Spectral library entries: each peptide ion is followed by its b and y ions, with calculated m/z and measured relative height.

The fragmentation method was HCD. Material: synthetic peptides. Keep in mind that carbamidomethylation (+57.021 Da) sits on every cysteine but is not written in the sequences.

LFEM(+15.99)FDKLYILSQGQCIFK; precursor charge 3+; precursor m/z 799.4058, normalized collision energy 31
```
> 147.113   2100 (y1)
> 261.160   2300 (b2)
> 294.181   2500 (y2)
> 390.202   900 (b3)
> 407.265   700 (y3)
> 484.237   500 (y8²⁺)
> 520.760   600 (b8²⁺)
> 537.238   900 (b4)
> 567.296   2000 (y4)
> 602.291   800 (b9²⁺)
> 658.833   300 (b10²⁺)
> 684.306   600 (b5)
> 695.354   800 (y5)
> 715.375   300 (b11²⁺)
> 752.376   7202 (y6)
> 856.956   300 (y14²⁺)
> 880.435   2100 (y7)
> 927.428   1700 (b7)
> 930.490   300 (y15²⁺)
> 967.467   10000 (y8)
> 995.476   300 (b16²⁺)
> 1040.512   3899 (b8)
> 1068.529   500 (y17²⁺)
> 1080.551   4099 (y9)
> 1125.552   300 (b18²⁺)
> 1193.635   1500 (y10)
> 1203.575   3701 (b9)
> 1316.660   2400 (b10)
> 1356.698   600 (y11)
> 1429.744   300 (b11)
> 1516.776   300 (b12)
```

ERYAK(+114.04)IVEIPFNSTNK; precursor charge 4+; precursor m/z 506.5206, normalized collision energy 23
```
> 147.113   400 (y1)
> 225.121   300 (y4²⁺)
> 261.156   600 (y2)
> 282.143   500 (y5²⁺)
> 286.151   200 (b2)
> 362.203   900 (y3)
> 368.533   200 (b8³⁺)
> 381.698   500 (b5²⁺)
> 404.203   10000 (y7²⁺)
> 406.228   100 (b9³⁺)
> 438.240   600 (b6²⁺)
> 438.579   700 (b10³⁺)
> 449.235   3799 (y4)
> 460.745   700 (y8²⁺)
> 487.775   1700 (b7²⁺)
> 520.251   600 (b4)
> 552.296   8501 (b8²⁺)
> 563.278   7598 (y5)
> 608.838   9702 (b9²⁺)
> 657.364   3101 (b10²⁺)
> 710.347   2300 (y6)
> 730.898   1500 (b11²⁺)
> 762.389   500 (b5)
> 787.920   200 (b12²⁺)
> 807.400   4299 (y7)
> 875.473   600 (b6)
> 974.542   200 (b7)
> 1103.584   600 (b8)
> 1216.668   300 (b9)
```

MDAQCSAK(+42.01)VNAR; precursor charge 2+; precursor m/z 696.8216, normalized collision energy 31
```
> 175.119   800 (y1)
> 246.156   700 (y2)
> 247.075   4299 (b2)
> 318.112   2000 (b3)
> 360.199   2400 (y3)
> 446.170   1200 (b4)
> 459.267   2300 (y4)
> 474.240   600 (y8²⁺)
> 538.269   200 (y9²⁺)
> 606.201   200 (b5)
> 629.373   2500 (y5)
> 700.410   2700 (y6)
> 787.442   7002 (y7)
> 947.473   10000 (y8)
> 1075.531   1801 (y9)
> 1146.568   900 (y10)
> 1261.595   600 (y11)
```

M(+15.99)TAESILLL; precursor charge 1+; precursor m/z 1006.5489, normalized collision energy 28
```
> 245.186   488 (y2)
> 249.090   6465 (b2)
> 320.127   3049 (b3)
> 358.270   244 (y3)
> 449.170   10000 (b4)
> 471.354   244 (y4)
> 536.202   5366 (b5)
> 649.286   7803 (b6)
> 762.370   9512 (b7)
> 875.454   3171 (b8)
```

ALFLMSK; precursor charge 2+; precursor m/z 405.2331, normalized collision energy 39
```
> 147.113   3501 (y1)
> 185.128   2000 (b2)
> 234.145   10000 (y2)
> 365.185   5498 (y3)
> 478.269   2000 (y4)
> 625.338   1300 (y5)
```

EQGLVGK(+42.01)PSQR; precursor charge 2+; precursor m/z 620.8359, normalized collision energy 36
```
> 175.119   1700 (y1)
> 258.108   600 (b2)
> 303.178   200 (y2)
> 315.130   1000 (b3)
> 329.188   100 (y5²⁺)
> 390.210   200 (y3)
> 428.214   200 (b4)
> 487.262   5498 (y4)
> 657.368   800 (y5)
> 714.389   10000 (y6)
> 813.458   6099 (y7)
> 926.542   700 (y8)
> 983.563   3999 (y9)
```

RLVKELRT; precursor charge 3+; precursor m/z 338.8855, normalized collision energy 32
```
> 120.066   400 (y1)
> 270.192   9800 (b2)
> 276.167   2200 (y2)
> 313.703   1000 (b5²⁺)
> 369.261   5601 (b3)
> 389.251   7402 (y3)
> 497.356   2100 (b4)
> 518.293   10000 (y4)
> 646.388   3000 (y5)
> 745.457   600 (y6)
```